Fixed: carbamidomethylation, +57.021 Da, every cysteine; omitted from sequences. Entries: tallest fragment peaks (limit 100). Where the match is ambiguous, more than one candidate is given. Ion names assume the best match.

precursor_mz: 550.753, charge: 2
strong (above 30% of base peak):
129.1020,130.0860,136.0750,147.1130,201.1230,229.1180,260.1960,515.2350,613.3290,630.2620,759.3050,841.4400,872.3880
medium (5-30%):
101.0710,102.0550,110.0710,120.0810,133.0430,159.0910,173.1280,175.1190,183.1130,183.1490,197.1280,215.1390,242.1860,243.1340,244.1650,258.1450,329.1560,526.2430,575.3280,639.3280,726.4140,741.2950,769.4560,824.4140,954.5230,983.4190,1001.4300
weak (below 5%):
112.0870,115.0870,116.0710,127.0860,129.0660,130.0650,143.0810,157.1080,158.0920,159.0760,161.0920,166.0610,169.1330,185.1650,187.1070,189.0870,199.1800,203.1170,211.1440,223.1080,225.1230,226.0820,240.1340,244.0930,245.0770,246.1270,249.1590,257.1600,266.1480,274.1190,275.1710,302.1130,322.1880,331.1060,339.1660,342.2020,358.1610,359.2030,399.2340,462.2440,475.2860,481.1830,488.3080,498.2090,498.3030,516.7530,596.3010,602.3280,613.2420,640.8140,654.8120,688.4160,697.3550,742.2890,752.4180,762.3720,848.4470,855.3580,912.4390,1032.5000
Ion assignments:
175.12: y1 +R
329.16: y3 +N(-nh3)G
515.24: y4 +W
630.26: y5 +D
759.31: y6 +E
872.39: y7 +L
1001.43: y8 +E
229.12: b2 +VE
342.20: b3 +L
157.11: y1-H2O
158.09: y1-NH3
498.21: y4-NH3
741.30: y6-H2O
855.36: y7-NH3
983.42: y8-H2O
201.12: a2
215.14: internal EL-CO
225.12: internal EL-H2O
243.13: internal EL
245.08: internal ED
274.12: internal DW-CO
302.11: internal DW
358.16: internal LED
102.06: imm E
112.09: imm R-NH3
159.09: imm W
Best match: VELEDWN(-nh3)GR
Estimated probability: 0.70
Precursor neutral mass: 1099.491 Da

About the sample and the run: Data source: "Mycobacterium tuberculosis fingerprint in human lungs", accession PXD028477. Species listed for the study: Homo sapiens and Mycobacterium tuberculosis H37Rv. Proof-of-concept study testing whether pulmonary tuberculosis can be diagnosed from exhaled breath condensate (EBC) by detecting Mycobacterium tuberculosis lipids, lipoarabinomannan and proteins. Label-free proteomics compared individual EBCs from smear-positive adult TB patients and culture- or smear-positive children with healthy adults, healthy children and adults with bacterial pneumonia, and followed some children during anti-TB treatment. The sample: material: exhaled breath condensate; extract: total protein, trypsin digest. Digested with trypsin. These spectra were measured on Q Exactive HF-X.